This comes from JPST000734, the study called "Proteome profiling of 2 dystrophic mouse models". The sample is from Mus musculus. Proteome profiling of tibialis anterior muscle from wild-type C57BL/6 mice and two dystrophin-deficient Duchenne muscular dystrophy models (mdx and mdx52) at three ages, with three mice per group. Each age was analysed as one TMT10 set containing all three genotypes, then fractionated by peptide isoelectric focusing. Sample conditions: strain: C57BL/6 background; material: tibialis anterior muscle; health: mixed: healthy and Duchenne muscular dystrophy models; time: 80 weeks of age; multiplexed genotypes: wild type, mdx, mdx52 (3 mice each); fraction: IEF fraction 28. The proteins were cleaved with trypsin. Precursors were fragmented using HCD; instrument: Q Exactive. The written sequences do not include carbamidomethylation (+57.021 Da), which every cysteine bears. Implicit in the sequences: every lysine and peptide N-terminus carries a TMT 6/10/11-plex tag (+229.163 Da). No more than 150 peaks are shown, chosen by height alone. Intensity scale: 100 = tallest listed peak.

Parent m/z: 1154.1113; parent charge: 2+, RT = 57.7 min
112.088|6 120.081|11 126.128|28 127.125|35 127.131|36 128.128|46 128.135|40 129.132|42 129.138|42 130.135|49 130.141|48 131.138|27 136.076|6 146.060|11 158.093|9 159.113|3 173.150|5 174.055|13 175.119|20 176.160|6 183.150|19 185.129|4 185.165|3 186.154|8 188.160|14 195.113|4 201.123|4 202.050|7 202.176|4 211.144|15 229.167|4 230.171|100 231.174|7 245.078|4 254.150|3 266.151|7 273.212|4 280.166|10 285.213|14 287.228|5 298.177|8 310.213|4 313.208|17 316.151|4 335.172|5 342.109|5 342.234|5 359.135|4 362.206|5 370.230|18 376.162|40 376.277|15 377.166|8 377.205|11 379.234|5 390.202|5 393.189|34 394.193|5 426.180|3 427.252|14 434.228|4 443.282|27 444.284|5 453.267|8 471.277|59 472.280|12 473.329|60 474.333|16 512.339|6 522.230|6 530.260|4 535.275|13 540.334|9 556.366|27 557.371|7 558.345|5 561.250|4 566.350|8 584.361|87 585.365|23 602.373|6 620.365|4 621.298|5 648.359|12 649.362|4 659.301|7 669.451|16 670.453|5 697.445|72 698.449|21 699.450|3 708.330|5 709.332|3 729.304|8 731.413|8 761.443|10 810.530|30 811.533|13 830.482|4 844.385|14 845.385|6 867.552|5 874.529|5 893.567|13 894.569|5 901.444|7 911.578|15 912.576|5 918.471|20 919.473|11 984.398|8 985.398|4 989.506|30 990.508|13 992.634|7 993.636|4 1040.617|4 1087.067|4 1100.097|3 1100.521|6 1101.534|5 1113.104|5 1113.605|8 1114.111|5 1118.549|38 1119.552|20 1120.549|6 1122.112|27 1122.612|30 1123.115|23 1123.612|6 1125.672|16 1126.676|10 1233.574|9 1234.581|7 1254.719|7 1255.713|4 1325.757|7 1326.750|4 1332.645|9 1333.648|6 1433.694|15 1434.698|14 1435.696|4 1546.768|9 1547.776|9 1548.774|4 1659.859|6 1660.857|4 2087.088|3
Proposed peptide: M[+15.9949]GTLLLTVDEAPLSVEW[+31.9898]R
Confidence: 0.90
Modifications: oxidation on M1 and dioxidation on W17 | Monoisotopic mass: 2306.2031 Da | Share of listed intensity explained: 71% | Protein's organism: Mus musculus | Observed mass: 2306.208 Da
Fragment matches: {"175.119": "y(1)", "393.189": "y(2)", "522.230": "y(3)", "621.298": "y(4)", "708.330": "y(5)", "918.471": "y(7)", "989.506": "y(8)", "1118.549": "y(9)", "1233.574": "y(10)", "1332.645": "y(11)", "1433.694": "y(12)", "1546.768": "y(13)", "1659.859": "y(14)", "377.205": "b(1)", "434.228": "b(2)", "535.275": "b(3)", "648.359": "b(4)", "761.443": "b(5)", "874.529": "b(6)", "158.093": "y(1)-NH3", "376.162": "y(2)-NH3", "901.444": "y(7)-NH3", "370.230": "b(2)-CH4SO", "471.277": "b(3)-CH4SO", "584.361": "b(4)-CH4SO", "697.445": "b(5)-CH4SO", "810.530": "b(6)-CH4SO", "911.578": "b(7)-CH4SO", "1125.672": "b(9)-CH4SO", "1254.719": "b(10)-CH4SO", "1325.757": "b(11)-CH4SO", "620.365": "a(4)", "1122.112": "precursor-CH4SO 2+", "280.166": "int PLS-H2O", "298.177": "int PLS", "316.151": "int TVD", "112.088": "immonium R-NH3", "230.171": "whole tag", "126.128": "reporter ion", "127.125": "reporter ion", "127.131": "reporter ion", "128.128": "reporter ion", "128.135": "reporter ion", "129.132": "reporter ion", "129.138": "reporter ion", "130.135": "reporter ion", "130.141": "reporter ion", "131.138": "reporter ion", "231.174": "whole tag iso1", "377.166": "y(2)-NH3 iso1", "394.193": "y(2) iso1", "472.280": "b(3)-CH4SO iso1", "585.365": "b(4)-CH4SO iso1", "649.362": "b(4) iso1", "698.449": "b(5)-CH4SO iso1", "699.450": "b(5)-CH4SO iso2", "709.332": "y(5) iso1", "811.533": "b(6)-CH4SO iso1", "912.576": "b(7)-CH4SO iso1", "919.473": "y(7) iso1", "990.508": "y(8) iso1", "1119.552": "y(9) iso1", "1120.549": "y(9) iso2", "1122.612": "precursor-CH4SO 2+ iso1", "1123.115": "precursor-CH4SO 2+ iso2", "1123.612": "precursor-CH4SO 2+ iso3", "1126.676": "b(9)-CH4SO iso1", "1234.581": "y(10) iso1", "1255.713": "b(10)-CH4SO iso1", "1326.750": "b(11)-CH4SO iso1", "1333.648": "y(11) iso1", "1434.698": "y(12) iso1", "1435.696": "y(12) iso2", "1547.776": "y(13) iso1", "1548.774": "y(13) iso2", "1660.857": "y(14) iso1"}